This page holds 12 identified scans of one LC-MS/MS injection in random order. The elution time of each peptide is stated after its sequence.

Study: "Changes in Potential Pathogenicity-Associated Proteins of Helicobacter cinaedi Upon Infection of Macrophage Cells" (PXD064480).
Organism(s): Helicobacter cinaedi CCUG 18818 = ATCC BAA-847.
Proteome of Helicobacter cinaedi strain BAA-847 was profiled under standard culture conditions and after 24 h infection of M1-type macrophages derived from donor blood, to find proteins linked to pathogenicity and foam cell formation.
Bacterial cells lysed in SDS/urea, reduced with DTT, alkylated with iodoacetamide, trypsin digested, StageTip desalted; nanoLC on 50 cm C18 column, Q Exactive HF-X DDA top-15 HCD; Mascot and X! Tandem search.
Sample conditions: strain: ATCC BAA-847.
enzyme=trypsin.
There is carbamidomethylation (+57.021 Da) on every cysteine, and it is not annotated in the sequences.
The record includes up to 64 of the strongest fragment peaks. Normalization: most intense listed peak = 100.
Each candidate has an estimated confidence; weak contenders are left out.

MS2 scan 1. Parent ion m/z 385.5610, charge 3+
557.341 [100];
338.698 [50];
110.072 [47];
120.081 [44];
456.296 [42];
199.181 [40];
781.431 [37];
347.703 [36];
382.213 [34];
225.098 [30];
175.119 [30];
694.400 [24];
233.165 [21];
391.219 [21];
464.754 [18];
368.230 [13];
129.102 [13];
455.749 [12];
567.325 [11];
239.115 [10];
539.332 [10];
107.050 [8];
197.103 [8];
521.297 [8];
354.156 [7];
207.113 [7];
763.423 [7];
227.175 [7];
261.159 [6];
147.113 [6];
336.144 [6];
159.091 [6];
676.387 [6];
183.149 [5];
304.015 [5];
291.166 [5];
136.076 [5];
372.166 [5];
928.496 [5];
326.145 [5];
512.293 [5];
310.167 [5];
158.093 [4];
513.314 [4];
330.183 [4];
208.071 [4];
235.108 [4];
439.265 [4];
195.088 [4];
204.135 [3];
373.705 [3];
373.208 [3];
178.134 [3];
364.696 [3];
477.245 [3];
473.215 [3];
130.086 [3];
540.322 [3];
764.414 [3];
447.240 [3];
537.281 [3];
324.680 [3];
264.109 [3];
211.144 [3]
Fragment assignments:
H immonium 110.072
F immonium 120.081
y1-NH3 158.093
y1 175.119
internal-PI-CO 183.149
internal-SH-CO 197.103
a2 199.181
internal-FS-CO 207.113
internal-PI 211.144
internal-SH 225.098
b2 227.175
internal-LF-CO 233.165
internal-FS 235.108
internal-HT 239.115
internal-LF 261.159
internal-SHT 326.145
y6-H2O 2+ 338.698
y6 2+ 347.703
internal-FSH-H2O 354.156
y3-NH3 368.230
internal-FSH 372.166
y7-H2O 2+ 382.213
y7 2+ 391.219
y4-NH3 439.265
y8-H2O 2+ 455.749
y4 456.296
y8 2+ 464.754
internal-FSHT 473.215
y9-H2O 2+ 512.293
y9 2+ 521.297
y5-H2O 539.332
y5 557.341
y6-H2O 676.387
y6 694.400
y7-H2O 763.423
y7 781.431
y8 928.496
Best match: ILFSHTAPIR
Confidence: firm
RT: 59.0 min

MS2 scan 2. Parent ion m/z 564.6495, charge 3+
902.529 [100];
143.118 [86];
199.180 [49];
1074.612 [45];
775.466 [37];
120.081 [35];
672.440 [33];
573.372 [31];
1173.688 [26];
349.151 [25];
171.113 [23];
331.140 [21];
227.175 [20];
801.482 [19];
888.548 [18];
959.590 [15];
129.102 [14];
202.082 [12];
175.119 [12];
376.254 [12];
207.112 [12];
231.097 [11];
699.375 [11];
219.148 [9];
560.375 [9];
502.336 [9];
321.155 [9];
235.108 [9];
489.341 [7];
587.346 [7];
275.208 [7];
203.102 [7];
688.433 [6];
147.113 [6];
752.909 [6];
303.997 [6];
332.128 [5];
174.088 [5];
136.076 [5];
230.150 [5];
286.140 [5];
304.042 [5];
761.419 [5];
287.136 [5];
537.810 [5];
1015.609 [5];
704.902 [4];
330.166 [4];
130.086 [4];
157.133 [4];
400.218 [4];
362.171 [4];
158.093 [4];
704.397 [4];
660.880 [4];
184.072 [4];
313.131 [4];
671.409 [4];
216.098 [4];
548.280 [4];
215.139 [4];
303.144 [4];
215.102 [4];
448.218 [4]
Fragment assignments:
F immonium 120.081
y1-H2O 129.102
y1-NH3 130.086
a2 143.118
y1 147.113
b2 171.113
internal-NS-CO 174.088
internal-NS-H2O 184.072
internal-NS 202.082
internal-SF-CO 207.112
internal-VD 215.102
internal-LT 215.139
internal-SQ 216.098
internal-TK 230.150
internal-SF 235.108
y2 275.208
internal-VDA 286.140
internal-SQA 287.136
internal-NSF-H2O 331.140
internal-NSF 349.151
internal-FVD 362.171
y3 376.254
internal-AISQ 400.218
internal-VNSF 448.218
y4 489.341
y10 2+ 537.810
y5 560.375
y11 2+ 587.346
y12 2+ 660.880
y6-NH3 671.409
y6 688.433
y13 2+ 704.397
y13 2+ isotope 704.902
y14-NH3 2+ 752.909
y14 2+ 761.419
y7 775.466
y8 888.548
y9 959.590
y10 1074.612
y11 1173.688
Best match: AVNSFVDAISQALTKK
Confidence: firm
Likely co-fragmented peptide: LITEVATLLR (2+), giving y1 175.119, b2 227.175, y4 502.336, y5 573.372, y6 672.440, y7 801.482, y8 902.529, y9 1015.609
RT: 109.3 min

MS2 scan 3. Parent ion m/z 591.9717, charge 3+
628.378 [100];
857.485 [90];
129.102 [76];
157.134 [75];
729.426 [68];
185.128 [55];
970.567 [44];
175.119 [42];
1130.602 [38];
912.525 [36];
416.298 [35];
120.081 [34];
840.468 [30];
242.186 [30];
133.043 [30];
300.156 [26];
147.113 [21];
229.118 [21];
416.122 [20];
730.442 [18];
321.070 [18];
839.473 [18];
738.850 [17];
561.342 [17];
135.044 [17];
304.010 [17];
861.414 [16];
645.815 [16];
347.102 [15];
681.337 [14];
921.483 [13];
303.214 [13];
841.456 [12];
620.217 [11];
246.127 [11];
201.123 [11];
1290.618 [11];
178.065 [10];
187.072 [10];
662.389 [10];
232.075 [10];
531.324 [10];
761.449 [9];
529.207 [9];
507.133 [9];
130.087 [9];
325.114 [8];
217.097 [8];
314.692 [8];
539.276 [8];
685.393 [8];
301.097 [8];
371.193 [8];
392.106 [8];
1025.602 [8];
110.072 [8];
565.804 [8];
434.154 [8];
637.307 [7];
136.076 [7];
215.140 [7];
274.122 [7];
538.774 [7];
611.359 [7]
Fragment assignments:
C(cam) immonium 133.043
a2 157.134
y1 175.119
b2 185.128
internal-DA 187.072
internal-ID-CO 201.123
internal-ID 229.118
internal-AC 232.075
internal-IK 242.186
internal-CI-CO 246.127
internal-CI 274.122
internal-AID 300.156
y2 303.214
y5 2+ 314.692
internal-CC 321.070
internal-DAC 347.102
internal-AIDA 371.193
internal-ACC 392.106
y3 416.298
internal-CCI 434.154
internal-DACC 507.133
y4 531.324
y9 2+ 565.804
y5 628.378
y10-NH3 2+ 637.307
y10 2+ 645.815
y11 2+ 681.337
y6 729.426
y12 2+ 738.850
y7-H2O 839.473
y7 857.485
y8 970.567
y9 1130.602
Best match: LAIDACCIQTPDIKR
Confidence: firm
RT: 78.7 min

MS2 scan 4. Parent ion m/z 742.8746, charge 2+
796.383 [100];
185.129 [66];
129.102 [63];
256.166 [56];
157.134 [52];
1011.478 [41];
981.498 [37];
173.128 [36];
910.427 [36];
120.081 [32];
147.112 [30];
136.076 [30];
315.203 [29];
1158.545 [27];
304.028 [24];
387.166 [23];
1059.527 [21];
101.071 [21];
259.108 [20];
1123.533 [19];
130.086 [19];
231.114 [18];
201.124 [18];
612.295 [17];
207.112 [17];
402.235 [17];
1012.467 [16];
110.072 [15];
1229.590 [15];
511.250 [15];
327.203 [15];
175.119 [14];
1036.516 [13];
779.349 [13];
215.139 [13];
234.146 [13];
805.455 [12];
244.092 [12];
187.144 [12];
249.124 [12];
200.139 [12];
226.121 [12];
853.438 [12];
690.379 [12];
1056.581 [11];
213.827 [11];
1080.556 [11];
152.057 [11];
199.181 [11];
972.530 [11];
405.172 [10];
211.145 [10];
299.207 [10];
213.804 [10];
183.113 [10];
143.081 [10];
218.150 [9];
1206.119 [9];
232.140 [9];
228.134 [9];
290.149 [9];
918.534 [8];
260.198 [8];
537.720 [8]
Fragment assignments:
F immonium 120.081
y1-H2O 129.102
y1-NH3 130.086
Y immonium 136.076
internal-AA 143.081
y1 147.112
a2 157.134
b2 185.129
internal-FT-H2O 231.114
internal-FT 249.124
b3 256.166
internal-AAF 290.149
a4 299.207
b4 327.203
y4 511.250
y5 612.295
y7-NH3 779.349
y7 796.383
y8 910.427
y9 1011.478
y10 1158.545
y11 1229.590
Best match: ALAAFTNPSTNSYK
Confidence: firm
RT: 69.3 min

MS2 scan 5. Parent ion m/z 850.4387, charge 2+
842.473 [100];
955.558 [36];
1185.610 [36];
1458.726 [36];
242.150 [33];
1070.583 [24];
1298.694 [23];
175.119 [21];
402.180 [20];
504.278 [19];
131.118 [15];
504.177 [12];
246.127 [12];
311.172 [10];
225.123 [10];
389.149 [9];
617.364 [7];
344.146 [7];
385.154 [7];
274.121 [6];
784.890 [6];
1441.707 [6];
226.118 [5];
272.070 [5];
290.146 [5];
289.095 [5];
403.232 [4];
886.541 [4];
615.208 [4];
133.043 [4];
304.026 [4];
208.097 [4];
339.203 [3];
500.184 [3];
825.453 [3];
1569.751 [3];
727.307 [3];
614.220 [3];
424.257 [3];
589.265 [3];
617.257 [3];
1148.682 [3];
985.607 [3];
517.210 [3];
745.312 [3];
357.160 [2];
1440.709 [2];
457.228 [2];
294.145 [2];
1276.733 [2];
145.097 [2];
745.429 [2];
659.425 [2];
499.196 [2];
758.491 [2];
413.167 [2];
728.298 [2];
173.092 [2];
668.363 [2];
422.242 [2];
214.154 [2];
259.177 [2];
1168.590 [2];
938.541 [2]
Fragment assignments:
C(cam) immonium 133.043
y1 175.119
a2 214.154
b2-NH3 225.123
internal-PQ 226.118
b2 242.150
internal-CL-CO 246.127
internal-CL 274.121
internal-QC 289.095
y2 290.146
internal-LPQ 339.203
internal-LDD 344.146
b3-NH3 385.154
internal-CLD 389.149
b3 402.180
y3 403.232
internal-LDDL 457.228
internal-CLDD 504.177
y4 504.278
internal-QCLD 517.210
y5 617.364
internal-PQITLD 668.363
b6-H2O 727.307
b6-NH3 728.298
b6 745.312
y13-H2O 2+ 784.890
y7-NH3 825.453
y7 842.473
y8 955.558
y9 1070.583
y10-NH3 1168.590
y10 1185.610
y11 1298.694
y12-H2O 1440.709
y12-NH3 1441.707
y12 1458.726
y13-NH3 1569.751
Best match: IQCLDDLPQITLDR
Confidence: firm
RT: 110.8 min

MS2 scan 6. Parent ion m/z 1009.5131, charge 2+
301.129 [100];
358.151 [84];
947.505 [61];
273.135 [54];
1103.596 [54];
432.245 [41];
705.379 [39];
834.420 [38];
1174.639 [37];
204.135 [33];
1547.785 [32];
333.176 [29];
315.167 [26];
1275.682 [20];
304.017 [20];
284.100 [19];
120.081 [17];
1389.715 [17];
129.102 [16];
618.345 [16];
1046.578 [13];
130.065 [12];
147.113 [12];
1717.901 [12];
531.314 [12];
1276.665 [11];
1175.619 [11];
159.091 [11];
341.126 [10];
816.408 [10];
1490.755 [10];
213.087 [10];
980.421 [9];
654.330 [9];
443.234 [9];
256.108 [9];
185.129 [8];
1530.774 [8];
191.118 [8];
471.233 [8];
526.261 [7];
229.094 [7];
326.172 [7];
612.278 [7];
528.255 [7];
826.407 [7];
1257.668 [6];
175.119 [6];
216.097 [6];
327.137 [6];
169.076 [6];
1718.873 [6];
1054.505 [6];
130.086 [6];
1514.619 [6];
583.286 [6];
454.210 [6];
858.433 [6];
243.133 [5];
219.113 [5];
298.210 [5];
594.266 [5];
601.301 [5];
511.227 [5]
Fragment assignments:
y1-H2O 129.102
y1-NH3 130.086
y1 147.113
W immonium 159.091
y2 204.135
internal-TN 216.097
internal-IE 243.133
a2 273.135
b2-NH3 284.100
b2 301.129
y3-H2O 315.167
y3 333.176
b3-NH3 341.126
b3 358.151
y4 432.245
b4-NH3 454.210
b4 471.233
b5-NH3 511.227
b5 528.255
y5 531.314
b6-NH3 612.278
y6 618.345
y7 705.379
y8-H2O 816.408
y8 834.420
y9 947.505
y10 1046.578
b11-NH3 1054.505
y11 1103.596
y12 1174.639
y13-H2O 1257.668
y13 1275.682
y14 1389.715
y15 1490.755
y16-NH3 1530.774
y16 1547.785
y18 1717.901
Best match: NWGLGTNTAGVIESSVVEGK
Confidence: firm
RT: 110.4 min

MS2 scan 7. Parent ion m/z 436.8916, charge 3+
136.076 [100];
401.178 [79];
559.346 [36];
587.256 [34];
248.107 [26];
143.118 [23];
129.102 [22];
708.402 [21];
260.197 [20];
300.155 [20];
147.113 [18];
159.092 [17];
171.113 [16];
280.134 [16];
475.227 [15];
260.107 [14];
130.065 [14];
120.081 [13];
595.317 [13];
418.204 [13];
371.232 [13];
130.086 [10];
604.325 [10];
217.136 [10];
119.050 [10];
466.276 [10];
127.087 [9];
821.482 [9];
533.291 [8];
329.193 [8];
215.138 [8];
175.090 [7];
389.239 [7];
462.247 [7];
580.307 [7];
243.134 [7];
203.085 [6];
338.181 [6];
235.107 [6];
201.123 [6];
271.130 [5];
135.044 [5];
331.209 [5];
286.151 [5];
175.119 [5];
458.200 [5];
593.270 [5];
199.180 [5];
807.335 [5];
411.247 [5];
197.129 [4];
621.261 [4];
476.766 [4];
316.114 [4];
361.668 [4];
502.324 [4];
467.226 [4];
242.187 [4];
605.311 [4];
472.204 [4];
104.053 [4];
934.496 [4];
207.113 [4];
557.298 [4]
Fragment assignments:
y1-H2O 129.102
y1-NH3 130.086
Y immonium 136.076
internal-GI-CO 143.118
y1 147.113
W immonium 159.092
internal-GI 171.113
internal-IE-CO 215.138
y2-H2O 242.187
internal-IE 243.134
y2 260.197
b2 286.151
internal-GIE 300.155
y3-H2O 371.232
y3 389.239
b3 401.178
y4 502.324
y5 559.346
b4 587.256
b6 807.335
Best match: REDWYGIELK
Confidence: firm
RT: 82.2 min

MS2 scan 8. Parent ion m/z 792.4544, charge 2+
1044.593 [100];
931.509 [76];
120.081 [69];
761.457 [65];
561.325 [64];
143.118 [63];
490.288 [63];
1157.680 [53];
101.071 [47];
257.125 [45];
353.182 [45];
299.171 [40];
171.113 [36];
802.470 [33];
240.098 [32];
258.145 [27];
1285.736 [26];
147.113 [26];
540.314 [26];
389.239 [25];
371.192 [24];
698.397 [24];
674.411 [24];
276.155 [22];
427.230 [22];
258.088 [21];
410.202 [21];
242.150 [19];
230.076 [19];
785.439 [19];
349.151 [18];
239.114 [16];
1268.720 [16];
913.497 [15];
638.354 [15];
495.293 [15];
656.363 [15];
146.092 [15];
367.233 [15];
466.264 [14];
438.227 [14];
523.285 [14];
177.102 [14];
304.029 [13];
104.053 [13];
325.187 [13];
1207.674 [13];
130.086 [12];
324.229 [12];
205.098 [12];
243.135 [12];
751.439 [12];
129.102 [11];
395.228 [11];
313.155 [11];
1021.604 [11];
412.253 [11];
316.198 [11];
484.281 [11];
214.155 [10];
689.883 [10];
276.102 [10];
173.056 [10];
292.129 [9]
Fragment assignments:
Q immonium 101.071
y1-H2O 129.102
y1-NH3 130.086
a2 143.118
y1 147.113
b2 171.113
internal-LQ-CO 214.155
internal-LQ 242.150
internal-LE 243.135
internal-QQ 257.125
y2-H2O 258.145
y2 276.155
b3 299.171
internal-LEQ-H2O 353.182
internal-LEQ 371.192
y3 389.239
b4-NH3 410.202
b4 427.230
y4 490.288
b5-NH3 523.285
b5 540.314
y5 561.325
y6 674.411
y12-H2O 2+ 698.397
y7-NH3 785.439
y7 802.470
y8-H2O 913.497
y8 931.509
y9 1044.593
y10 1157.680
y11-NH3 1268.720
y11 1285.736
Best match: GLQQLLEQIATLEK
Confidence: firm
RT: 124.2 min

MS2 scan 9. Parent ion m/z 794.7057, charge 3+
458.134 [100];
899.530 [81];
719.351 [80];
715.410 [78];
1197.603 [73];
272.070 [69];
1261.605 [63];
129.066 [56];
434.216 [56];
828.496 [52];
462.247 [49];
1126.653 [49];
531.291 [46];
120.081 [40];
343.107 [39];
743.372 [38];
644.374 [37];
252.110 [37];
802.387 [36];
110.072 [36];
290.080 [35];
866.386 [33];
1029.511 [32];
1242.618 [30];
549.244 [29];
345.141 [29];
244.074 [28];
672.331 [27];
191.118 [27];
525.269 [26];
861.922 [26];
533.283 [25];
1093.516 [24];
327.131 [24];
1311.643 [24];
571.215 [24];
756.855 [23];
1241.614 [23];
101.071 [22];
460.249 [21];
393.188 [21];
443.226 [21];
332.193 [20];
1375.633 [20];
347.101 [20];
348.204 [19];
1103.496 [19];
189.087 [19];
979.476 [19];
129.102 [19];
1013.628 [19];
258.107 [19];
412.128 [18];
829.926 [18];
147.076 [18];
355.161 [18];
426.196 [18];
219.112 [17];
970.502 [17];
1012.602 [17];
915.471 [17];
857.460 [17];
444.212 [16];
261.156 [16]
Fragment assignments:
H immonium 110.072
b2-H2O 272.070
b2 290.080
b3-H2O 343.107
internal-CAD 347.101
internal-PLH 348.204
y3 434.216
b4-H2O 458.134
internal-PLHN 462.247
y4 549.244
b5-H2O 571.215
y6 719.351
y13 2+ 756.855
y7-CH4SO 802.387
y15-CH4SO 2+ 829.926
y15 2+ 861.922
y7 866.386
y8-CH4SO 915.471
y8 979.476
y9-CH4SO 1029.511
y9 1093.516
b10-H2O 1103.496
y11-CH4SO 1197.603
y11 1261.605
y12-CH4SO 1311.643
y12 1375.633
Best match: ECADLAPLHNPANLM(+15.99)GIDVCR
Confidence: firm
RT: 94.3 min

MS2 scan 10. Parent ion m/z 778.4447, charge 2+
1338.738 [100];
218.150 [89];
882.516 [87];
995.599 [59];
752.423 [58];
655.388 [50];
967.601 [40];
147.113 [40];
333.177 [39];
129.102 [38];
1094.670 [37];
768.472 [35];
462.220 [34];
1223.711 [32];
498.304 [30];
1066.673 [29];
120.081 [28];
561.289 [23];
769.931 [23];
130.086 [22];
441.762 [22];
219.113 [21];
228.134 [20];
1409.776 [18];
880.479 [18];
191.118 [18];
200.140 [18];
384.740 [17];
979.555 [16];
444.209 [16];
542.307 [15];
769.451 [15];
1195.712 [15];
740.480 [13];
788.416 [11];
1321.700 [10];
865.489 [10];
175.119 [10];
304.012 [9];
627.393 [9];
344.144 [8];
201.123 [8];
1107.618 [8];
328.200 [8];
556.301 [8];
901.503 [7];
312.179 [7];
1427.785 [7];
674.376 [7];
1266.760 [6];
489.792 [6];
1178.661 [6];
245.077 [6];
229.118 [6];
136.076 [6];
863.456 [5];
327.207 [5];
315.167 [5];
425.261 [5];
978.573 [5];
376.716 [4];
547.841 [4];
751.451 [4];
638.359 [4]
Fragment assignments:
y1-H2O 129.102
y1-NH3 130.086
y1 147.113
y2-H2O 200.140
y2-NH3 201.123
y2 218.150
internal-IN 228.134
internal-VE 229.118
internal-ED 245.077
y3-H2O 315.167
y3 333.177
internal-VED 344.144
b7 2+ 384.740
b8 2+ 441.762
y4-H2O 444.209
y4 462.220
b9-NH3 2+ 489.792
b9 2+ 498.304
b5 542.307
b10 2+ 547.841
y5 561.289
a6 627.393
b6-NH3 638.359
b6 655.388
y6 674.376
a7 740.480
b7-NH3 751.451
b7 768.472
precursor-NH3 2+ 769.931
y7 788.416
b8-NH3 865.489
b8 882.516
y8 901.503
a9 967.601
b9-NH3 978.573
b9 995.599
a10 1066.673
b10 1094.670
a11 1195.712
b11 1223.711
b12-NH3 1321.700
b12 1338.738
b13 1409.776
Best match: RVANTIINIVEDAK
Confidence: firm
Likely co-fragmented peptide: FALSYTDENNAQVQPVMIHR (3+), giving y1 175.119, b2 219.113, y2 312.179, y3 425.261, y4 556.301, y6 752.423, y7 880.479, y8 979.555
RT: 92.6 min

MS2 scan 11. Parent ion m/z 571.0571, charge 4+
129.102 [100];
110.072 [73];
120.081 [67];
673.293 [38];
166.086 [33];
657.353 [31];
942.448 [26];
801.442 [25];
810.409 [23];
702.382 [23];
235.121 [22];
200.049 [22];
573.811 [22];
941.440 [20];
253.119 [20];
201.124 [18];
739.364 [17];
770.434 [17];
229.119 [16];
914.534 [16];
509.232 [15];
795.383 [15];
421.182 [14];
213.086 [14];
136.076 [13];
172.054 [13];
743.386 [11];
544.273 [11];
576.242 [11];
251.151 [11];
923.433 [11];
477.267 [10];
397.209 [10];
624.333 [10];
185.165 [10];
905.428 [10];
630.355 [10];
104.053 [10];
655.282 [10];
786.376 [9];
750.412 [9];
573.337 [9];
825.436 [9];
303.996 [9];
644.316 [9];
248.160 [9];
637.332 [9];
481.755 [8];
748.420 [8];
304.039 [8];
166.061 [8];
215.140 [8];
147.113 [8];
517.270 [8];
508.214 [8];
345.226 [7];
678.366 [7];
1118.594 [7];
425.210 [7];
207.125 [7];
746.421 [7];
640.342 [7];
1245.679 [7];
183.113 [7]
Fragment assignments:
H immonium 110.072
F immonium 120.081
y1 166.086
y2 253.119
internal-PDIA 397.209
internal-PHGE 421.182
b8 2+ 481.755
internal-PHGES 508.214
internal-EEIH 509.232
b10 2+ 573.811
y5 576.242
b11 2+ 630.355
y6-H2O 655.282
y6 673.293
b13 2+ 748.420
b6 750.412
y7 786.376
y8-H2O 905.428
y8 923.433
Best match: LKEEIHPDIAIVHIPHGESF
Confidence: firm
RT: 92.1 min

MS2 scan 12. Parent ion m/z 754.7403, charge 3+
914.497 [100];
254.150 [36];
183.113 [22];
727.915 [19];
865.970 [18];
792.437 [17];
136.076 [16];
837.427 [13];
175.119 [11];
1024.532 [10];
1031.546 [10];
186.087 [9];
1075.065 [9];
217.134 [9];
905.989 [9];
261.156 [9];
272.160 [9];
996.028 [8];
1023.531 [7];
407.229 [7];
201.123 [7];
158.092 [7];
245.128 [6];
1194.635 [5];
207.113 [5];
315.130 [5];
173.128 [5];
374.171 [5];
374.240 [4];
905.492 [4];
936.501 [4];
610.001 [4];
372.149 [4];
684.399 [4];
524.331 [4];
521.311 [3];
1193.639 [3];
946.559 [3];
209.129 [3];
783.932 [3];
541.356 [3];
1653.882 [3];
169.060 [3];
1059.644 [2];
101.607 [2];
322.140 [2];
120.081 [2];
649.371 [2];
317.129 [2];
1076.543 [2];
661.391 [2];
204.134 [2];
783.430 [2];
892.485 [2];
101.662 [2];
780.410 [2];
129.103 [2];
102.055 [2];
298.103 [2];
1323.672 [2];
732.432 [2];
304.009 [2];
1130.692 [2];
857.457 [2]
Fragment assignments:
E immonium 102.055
F immonium 120.081
Y immonium 136.076
y1-NH3 158.092
a2 173.128
y1 175.119
b2-H2O 183.113
b2 201.123
internal-PF-CO 217.134
internal-PF 245.128
b3-H2O 254.150
b3 272.160
internal-SAY 322.140
internal-PFE 374.171
y4-NH3 524.331
y4 541.356
y5-NH3 661.391
y12 2+ 684.399
y13 2+ 727.915
y6-NH3 732.432
y14-H2O 2+ 783.430
y14-H2O 2+ isotope 783.932
y14 2+ 792.437
y15-NH3 2+ 857.457
y15 2+ 865.970
y16-H2O 2+ 905.492
y16-NH3 2+ 905.989
y16 2+ 914.497
y8-NH3 946.559
y17 2+ 996.028
y18 2+ 1031.546
y9-NH3 1059.644
y19 2+ 1075.065
Best match: ISAYPFESGYAITLAHPLRR
Confidence: firm
Likely co-fragmented peptide: NAEGLSVGMQFIGGK (2+), giving b2 186.087, y2 204.134, y3 261.156, b3 315.130, b4 372.149, y4 374.240, y5 521.311, y6 649.371, y7 780.410, y8 837.427, y9 936.501, y10 1023.531, y12 1193.639
RT: 101.3 min